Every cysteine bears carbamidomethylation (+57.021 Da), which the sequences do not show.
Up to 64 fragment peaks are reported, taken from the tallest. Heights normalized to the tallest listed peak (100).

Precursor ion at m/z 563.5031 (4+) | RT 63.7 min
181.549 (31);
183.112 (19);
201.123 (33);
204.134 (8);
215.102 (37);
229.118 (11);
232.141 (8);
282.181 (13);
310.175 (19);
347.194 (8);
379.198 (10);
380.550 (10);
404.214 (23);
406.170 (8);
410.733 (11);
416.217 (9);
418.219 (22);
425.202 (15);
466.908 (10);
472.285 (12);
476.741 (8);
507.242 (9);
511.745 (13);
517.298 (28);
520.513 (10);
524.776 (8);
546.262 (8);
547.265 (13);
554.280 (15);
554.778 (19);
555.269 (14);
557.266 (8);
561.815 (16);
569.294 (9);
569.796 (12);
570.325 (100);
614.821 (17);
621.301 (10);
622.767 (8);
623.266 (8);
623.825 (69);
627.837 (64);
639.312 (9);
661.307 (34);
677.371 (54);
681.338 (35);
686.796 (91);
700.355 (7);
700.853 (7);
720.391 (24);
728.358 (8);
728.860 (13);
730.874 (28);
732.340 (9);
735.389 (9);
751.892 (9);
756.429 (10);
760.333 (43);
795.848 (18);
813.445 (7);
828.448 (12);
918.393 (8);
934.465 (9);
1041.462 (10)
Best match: FTGHGAEDSRADQFANEWGR (90%)
Molecular formula: C96H135N31O33
Theoretical neutral mass: 2249.9839 Da
Matched intensity: 20%
Taxon: Mus musculus
Precursor neutral mass: 2249.983 Da
Order not fixed by the main ion series: F1-D12, G19-R20
Ions assigned: 686.796 b13(2+), 760.333 b14(2+), 661.307 y5, 418.219 y3, 795.848 b15(2+), 547.265 y4, 732.340 y6, 623.266 b12(2+) iso1, 232.141 y2, 622.767 b12(2+)

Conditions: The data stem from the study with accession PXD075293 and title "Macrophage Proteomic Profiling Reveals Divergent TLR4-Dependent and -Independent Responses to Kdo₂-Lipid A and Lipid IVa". Taxon: Mus musculus. Sample conditions: strain: immortalized bone-marrow-derived macrophages (iBMDM); material: cells; genotype: wild type; treatment: Pam3CSK4 priming then transfected Kdo2-lipid A (double stimulation); time: 6 h priming then 24 h transfection. Protease: trypsin. The fragmentation method was HCD, and the measurements were made on LTQ Orbitrap Elite.